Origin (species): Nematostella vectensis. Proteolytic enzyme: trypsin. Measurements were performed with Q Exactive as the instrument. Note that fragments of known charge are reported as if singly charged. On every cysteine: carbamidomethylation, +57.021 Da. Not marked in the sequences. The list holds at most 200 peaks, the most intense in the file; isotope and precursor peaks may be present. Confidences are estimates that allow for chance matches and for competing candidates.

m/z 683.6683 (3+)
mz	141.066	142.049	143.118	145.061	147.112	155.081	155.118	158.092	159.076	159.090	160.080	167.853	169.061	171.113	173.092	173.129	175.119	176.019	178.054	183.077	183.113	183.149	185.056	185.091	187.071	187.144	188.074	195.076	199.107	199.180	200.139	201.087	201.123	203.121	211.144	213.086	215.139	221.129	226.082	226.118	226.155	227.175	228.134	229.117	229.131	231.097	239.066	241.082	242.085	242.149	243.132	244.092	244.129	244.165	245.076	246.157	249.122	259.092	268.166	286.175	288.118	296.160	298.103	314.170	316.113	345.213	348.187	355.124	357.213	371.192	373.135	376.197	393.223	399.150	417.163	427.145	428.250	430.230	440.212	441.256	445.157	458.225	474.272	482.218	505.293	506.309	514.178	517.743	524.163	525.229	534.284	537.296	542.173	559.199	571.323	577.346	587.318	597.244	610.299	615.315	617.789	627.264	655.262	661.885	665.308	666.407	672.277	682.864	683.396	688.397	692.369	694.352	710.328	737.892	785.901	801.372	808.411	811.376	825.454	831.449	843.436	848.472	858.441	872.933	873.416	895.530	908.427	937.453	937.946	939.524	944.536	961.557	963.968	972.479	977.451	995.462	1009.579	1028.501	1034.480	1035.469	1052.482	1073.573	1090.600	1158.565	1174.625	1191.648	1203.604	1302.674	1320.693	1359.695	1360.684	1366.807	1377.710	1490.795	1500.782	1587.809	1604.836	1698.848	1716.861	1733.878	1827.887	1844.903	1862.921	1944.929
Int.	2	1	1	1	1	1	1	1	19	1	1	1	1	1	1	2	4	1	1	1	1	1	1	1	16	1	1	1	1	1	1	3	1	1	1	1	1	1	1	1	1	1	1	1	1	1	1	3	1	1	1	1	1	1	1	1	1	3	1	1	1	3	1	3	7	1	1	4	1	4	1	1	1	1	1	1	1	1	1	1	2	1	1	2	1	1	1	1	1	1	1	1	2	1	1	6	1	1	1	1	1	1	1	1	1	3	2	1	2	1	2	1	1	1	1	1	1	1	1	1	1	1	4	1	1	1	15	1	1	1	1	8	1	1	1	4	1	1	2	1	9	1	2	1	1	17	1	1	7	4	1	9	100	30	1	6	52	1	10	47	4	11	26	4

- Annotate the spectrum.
  143.12 = int(LG-CO); 158.09 = y1-NH3; 159.08 = a2; 160.08 = a2 isotope; 169.06 = b2-H2O; 171.11 = int(LG); 173.09 = int(AE-CO); 175.12 = y1; 183.08 = int(AE-H2O); 187.07 = b2; 188.07 = b2 isotope; 200.14 = int(NL-CO); 201.09 = int(AE); 213.09 = int(ET-H2O); 215.14 = int(EI-CO); 226.08 = int(EN-H2O); 228.13 = int(NL); 229.13 = y2-NH3; 231.10 = int(ET); 241.08 = int(EE-H2O); 242.09 = int(EE-H2O) isotope; 243.13 = int(EI); 244.09 = int(EN); 246.16 = y2; 259.09 = int(EE); 288.12 = a3; 298.10 = b3-H2O; 316.11 = b3; 355.12 = int(EEN-H2O); 373.14 = int(EEN); 376.20 = y3-NH3; 393.22 = y3; 417.16 = a4; 427.15 = b4-H2O; 445.16 = b4; 506.31 = y4; 542.17 = b5-NH3; 559.20 = b5; 577.35 = y5; 587.32 = y10-H2O++; 655.26 = b6-NH3; 672.28 = b6; 692.37 = y6; 831.45 = y7-NH3; 848.47 = y7; 858.44 = y15-H2O++; 944.54 = y8-NH3; 961.56 = y8; 1073.57 = y9-NH3; 1090.60 = y9; 1174.63 = y10-NH3; 1191.65 = y10; 1302.67 = y11-H2O; 1320.69 = y11; 1359.70 = y12-H2O; 1377.71 = y12; 1490.80 = y13; 1587.81 = y14-NH3; 1604.84 = y14; 1716.86 = y15-NH3; 1733.88 = y15; 1844.90 = y16-H2O; 1862.92 = y16

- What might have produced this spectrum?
  1. DAEENLGETEIRDALFAR	secure

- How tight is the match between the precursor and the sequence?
  Calculated m/z 683.6676 implies an error of +1.0 ppm.

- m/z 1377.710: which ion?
  m/z 1377.710 is identified as y12, representing the last 12 residues (GETEIRDALFAR), charge 1+.